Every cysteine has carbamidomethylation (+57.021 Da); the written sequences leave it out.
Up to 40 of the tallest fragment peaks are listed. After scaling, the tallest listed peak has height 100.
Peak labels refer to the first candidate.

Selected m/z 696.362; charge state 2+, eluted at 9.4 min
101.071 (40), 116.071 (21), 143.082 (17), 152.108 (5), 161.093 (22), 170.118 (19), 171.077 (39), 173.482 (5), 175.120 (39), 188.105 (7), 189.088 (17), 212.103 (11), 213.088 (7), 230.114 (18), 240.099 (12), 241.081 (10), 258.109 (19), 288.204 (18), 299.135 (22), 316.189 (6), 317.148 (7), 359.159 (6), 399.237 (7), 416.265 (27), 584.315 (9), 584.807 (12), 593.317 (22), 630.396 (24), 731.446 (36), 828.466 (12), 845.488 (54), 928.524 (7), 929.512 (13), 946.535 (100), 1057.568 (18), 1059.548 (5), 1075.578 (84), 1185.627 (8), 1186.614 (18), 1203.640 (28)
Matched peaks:
101.07 imm Q
161.09 a2
171.08 b2-H2O
175.12 y1
189.09 b2
212.10 internal TQ-H2O
230.11 internal TQ
240.10 internal QE-H2O
258.11 internal QE
288.20 y2
299.14 b3-H2O
316.19 internal TK[hydroxyisobutyryl]
317.15 b3
359.16 internal TQE
399.24 y3-NH3
416.27 y3
593.32 y9-H2O(2+)
630.40 y4
731.45 y5
828.47 y6-NH3
845.49 y6
928.52 y7-H2O
929.51 y7-NH3
946.54 y7
1057.57 y8-H2O
1075.58 y8
1185.63 y9-H2O
1186.61 y9-NH3
1203.64 y9
Peptide call: STQETNTK[hydroxyisobutyryl]QLR, probability 90%
Mods: hydroxyisobutyrylation on K8; Elemental formula: C56H98N18O23; Calculated monoisotopic mass: 1390.7052 Da; Matched intensity: 86%; Bond coverage: 9 of 10; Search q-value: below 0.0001; Protein's organism: Mus musculus; Observed mass: 1390.709 Da

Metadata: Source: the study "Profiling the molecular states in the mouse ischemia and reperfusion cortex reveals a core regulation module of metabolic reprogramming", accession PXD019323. Organism of origin: Mus musculus. Proteolytic enzyme: trypsin. Spectra were acquired by HCD fragmentation; the instrument was Q Exactive Plus.